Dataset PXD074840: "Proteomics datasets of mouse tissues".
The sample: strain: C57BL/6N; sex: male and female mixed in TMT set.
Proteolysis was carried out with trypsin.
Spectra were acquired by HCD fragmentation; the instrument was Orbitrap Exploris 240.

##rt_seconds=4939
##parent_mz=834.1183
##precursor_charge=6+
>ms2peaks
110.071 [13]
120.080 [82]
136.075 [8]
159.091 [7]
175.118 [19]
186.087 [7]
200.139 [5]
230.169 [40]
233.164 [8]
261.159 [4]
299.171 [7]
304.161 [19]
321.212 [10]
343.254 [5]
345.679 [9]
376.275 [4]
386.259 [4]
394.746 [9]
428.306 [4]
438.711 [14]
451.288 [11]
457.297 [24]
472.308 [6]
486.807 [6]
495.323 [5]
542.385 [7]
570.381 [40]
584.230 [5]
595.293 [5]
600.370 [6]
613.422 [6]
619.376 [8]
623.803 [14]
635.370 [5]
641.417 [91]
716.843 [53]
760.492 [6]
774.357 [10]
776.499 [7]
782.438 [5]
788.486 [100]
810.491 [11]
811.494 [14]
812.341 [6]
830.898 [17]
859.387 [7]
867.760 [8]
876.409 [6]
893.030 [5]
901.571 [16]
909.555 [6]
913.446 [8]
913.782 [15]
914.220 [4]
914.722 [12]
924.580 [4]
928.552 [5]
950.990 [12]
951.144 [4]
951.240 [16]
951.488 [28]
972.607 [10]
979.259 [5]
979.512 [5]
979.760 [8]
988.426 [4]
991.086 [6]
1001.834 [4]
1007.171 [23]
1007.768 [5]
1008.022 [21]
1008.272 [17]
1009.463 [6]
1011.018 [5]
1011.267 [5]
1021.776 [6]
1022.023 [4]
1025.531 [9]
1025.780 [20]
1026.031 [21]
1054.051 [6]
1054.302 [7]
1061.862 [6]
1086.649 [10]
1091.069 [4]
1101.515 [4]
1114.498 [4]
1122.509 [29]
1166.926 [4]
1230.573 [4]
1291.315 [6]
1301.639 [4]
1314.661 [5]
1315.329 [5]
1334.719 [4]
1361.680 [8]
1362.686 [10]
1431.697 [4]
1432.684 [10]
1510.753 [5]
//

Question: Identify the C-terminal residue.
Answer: The residue is arginine (R).

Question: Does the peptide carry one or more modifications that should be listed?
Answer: Yes, list a TMT 6/10/11-plex tag on the N-terminus, a TMT 6/10/11-plex tag on K12 and a TMT 6/10/11-plex tag on K18.

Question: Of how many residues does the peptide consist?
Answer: Residue count: 37.

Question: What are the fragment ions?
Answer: 175.12 y1; 304.16 y2; 345.68 y5^2; 876.41 y7; 438.71 y7^2; 595.29 y10^2; 623.80 y11^2; 1432.68 y12; 716.84 y12^2; 774.36 y13^2; 830.90 y14^2; 1009.46 y17^2; 1122.51 y19^2; 867.76 y20^3; 913.45 y21^3; 951.14 y22^3; 1007.17 y24^3; 343.25 b1; 457.30 b2; 570.38 b3; 641.42 b4; 788.49 b5; 901.57 b6; 972.61 b7; 1086.65 b8; 909.56 b12^2; 991.09 b13^2; 859.39 y7-NH3; 988.43 y8-NH3; 1101.52 y9-NH3; 542.39 a3; 613.42 a4; 760.49 a5; 186.09 int AN; 233.16 int FI-CO; 261.16 int FI; 299.17 int NLA; 472.31 int NK(tmt); 495.32 int HK(tmt); 584.23 int PENQD; 619.38 int FNK(tmt); 635.37 int NK(tmt)Y; 776.50 int PALHK(tmt); 782.44 int FNK(tmt)Y; 110.07 immonium H; 120.08 immonium F; 136.08 immonium Y; 159.09 immonium W; 230.17 cleaved tag; 913.78 y21^3 M+1

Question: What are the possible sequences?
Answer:
1. (tmt)-LNLAFIANLFNK(tmt)YPALHK(tmt)PENQDIDWGALEGETREER 0.99